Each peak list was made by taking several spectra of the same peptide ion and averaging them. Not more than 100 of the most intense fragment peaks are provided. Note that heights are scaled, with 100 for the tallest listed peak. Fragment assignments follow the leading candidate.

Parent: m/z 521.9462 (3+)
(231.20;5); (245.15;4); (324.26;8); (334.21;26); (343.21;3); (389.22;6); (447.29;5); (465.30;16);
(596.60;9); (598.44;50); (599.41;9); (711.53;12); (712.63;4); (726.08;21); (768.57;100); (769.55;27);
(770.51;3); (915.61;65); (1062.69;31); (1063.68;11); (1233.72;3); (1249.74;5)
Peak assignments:
* 598.44 = y5
* 711.53 = y6 +I
* 768.57 = y7 +G
* 915.61 = y8 +F
* 1062.69 = y9 +F
* 726.08 = y13²⁺
* 596.60 = y10²⁺ or b11²⁺
* 599.41 = y5 13C
* 712.63 = y6 13C
* 769.55 = y7 13C
* 1063.68 = y9 13C
Peptide call: LAMGEFFGIKPPEK
Reliability: 99%
Mods: none; Elemental formula: C74H114N16O19S; Theoretical neutral mass: 1562.8167 Da; Share of listed intensity explained: 80%; Stretches of unproven order: A2-E5, K10-K14

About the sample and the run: The sample was sourced from Zea mays. Fragmentation: HCD. Fragment tolerance: 0.5 m/z.